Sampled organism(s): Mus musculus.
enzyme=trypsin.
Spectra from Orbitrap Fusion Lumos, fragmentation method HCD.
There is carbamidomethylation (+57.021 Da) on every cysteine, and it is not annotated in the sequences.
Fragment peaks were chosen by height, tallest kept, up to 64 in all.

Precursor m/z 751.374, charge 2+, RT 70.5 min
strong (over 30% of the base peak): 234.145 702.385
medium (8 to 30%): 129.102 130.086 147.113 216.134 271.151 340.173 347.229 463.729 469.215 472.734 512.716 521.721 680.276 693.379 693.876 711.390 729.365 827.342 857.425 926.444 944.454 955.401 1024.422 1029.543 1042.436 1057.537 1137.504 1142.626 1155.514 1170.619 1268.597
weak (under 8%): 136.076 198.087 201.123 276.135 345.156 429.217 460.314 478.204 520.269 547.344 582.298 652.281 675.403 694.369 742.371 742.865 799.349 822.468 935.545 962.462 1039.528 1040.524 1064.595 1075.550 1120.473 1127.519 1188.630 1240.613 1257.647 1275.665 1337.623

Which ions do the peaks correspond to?
129.102 -> y1-H2O, 130.086 -> y1-NH3, 147.113 -> y1, 201.123 -> SL internal, 216.134 -> y2-H2O, 234.145 -> y2, 271.151 -> b2, 276.135 -> FQ internal, 340.173 -> b3-H3PO4, 347.229 -> y3, 429.217 -> b7-H3PO4++, 460.314 -> y4, 469.215 -> b4-H3PO4, 472.734 -> b8-H3PO4++, 478.204 -> b7++, 512.716 -> b8-H2O++, 521.721 -> b8++, 547.344 -> y5, 582.298 -> b5-H3PO4, 652.281 -> a5, 675.403 -> y6, 680.276 -> b5, 702.385 -> prec-H3PO4++, 729.365 -> b6-H3PO4, 742.371 -> prec-H2O++, 742.865 -> prec-NH3++, 799.349 -> a6, 822.468 -> y7, 827.342 -> b6, 857.425 -> b7-H3PO4, 935.545 -> y8, 944.454 -> b8-H3PO4, 955.401 -> b7, 1024.422 -> b8-H2O, 1042.436 -> b8, 1057.537 -> b9-H3PO4, 1064.595 -> y9, 1127.519 -> a9, 1137.504 -> b9-H2O, 1155.514 -> b9, 1170.619 -> b10-H3PO4, 1240.613 -> a10, 1257.647 -> b11-H3PO4, 1268.597 -> b10, 1337.623 -> b11-H2O

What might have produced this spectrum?
RNS[Phospho]ELFQSLISK (prob. 99%)

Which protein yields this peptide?
BTB/POZ domain-containing protein KCTD8 (Kctd8, Q50H33), residues 411 to 422.

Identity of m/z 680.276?
mz=680.276; ion=b5; description=the first 5 residues (RNSEL), charge 1+

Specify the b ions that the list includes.
b2, b5, b6, b7, b8, b9 and b10.